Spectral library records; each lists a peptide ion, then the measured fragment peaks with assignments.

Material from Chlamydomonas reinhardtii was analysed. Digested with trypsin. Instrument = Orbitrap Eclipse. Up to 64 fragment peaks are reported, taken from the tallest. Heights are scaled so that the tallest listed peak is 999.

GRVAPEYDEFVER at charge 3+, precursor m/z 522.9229
    175.119 206 y1+
    181.512 86
    199.108 45 int. PE-CO
    216.098 66
    217.082 65 int. DE-CO
    227.103 85 int. PE
    241.148 181 b5++
    244.093 77
    245.077 122 int. DE
    275.653 60 y4++
    279.098 176 int. YD
    288.203 729
    296.172 177 b3-NH3+
    304.162 233 y2+
    305.669 123 b6++
    310.169 647
    345.688 426
    369.188 220
    373.203 51
    381.206 345
    384.235 402 b4+
    387.201 120 b7++
    403.230 484 y3+
    431.730 50
    444.714 103 b8++
    445.727 393
    459.231 115
    460.251 125
    479.219 87 y7++
    481.246 358
    482.272 221
    485.566 102
    501.340 46
    505.193 87 int. PEYD
    509.235 80 b9++
    517.268 43
    550.299 716 y4+
    554.780 78
    582.336 117 a6+
    600.312 120
    601.411 43
    607.320 253
    610.331 999 b6+
    619.331 153
    640.805 394
    661.330 81 y5-H2O+
    672.447 68
    677.796 58
    678.357 263
    679.341 376 y5+
    690.368 62
    761.405 48
    773.394 226 b7+
    776.356 59 y6-H2O+
    794.367 593 y6+
    801.490 152
    807.399 303
    846.381 72
    878.436 250
    888.420 270 b8+
    940.517 46
    949.473 182
    957.431 196 y7+
    1017.463 199 b9+
Match probability: 0.99

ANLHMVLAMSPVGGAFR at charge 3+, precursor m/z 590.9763
    157.097 28 int. VG
    169.133 165 int. PV-CO
    173.092 23
    175.119 49 y1+
    181.514 61
    181.519 50
    185.092 32 int. SP
    186.087 32 b2+
    197.128 83 int. PV
    201.087 45
    219.080 43 int. MS
    305.161 45 y2-NH3+
    352.197 780 y7++
    352.210 23
    390.215 28 b7++
    395.714 221 y8++
    408.235 29 a4+
    411.736 38
    425.734 70 b8++
    436.230 88 b4+
    444.742 24
    450.246 125 y4+
    452.229 37 y9-H2O++
    453.255 24
    477.256 33
    491.253 49 b9++
    507.267 785 y5+
    520.772 27
    525.765 63 b10-H2O++
    534.770 77 b10++
    567.271 141 b5+
    574.292 35 b11-H2O++
    581.289 44
    583.297 31 b11++
    584.973 194 p-H2O+++
    595.301 26
    606.336 352 y6+
    636.805 39
    645.811 38
    666.339 216 b6+
    681.329 78
    681.830 95
    686.362 24 y7-NH3+
    688.377 41
    703.388 999 y7+
    736.847 26
    737.377 39
    745.850 58
    751.427 28 a7+
    758.415 36
    779.423 248 b7+
    781.369 58
    790.420 274 y8+
    822.464 25 a8+
    833.432 29 b8-NH3+
    850.459 551 b8+
    866.454 23
    919.480 23
    921.460 63 y9+
    937.492 45
    974.484 23 y10-H2O+
    981.500 204 b9+
    1050.521 145 b10-H2O+
    1068.531 208 b10+
Match probability: 0.99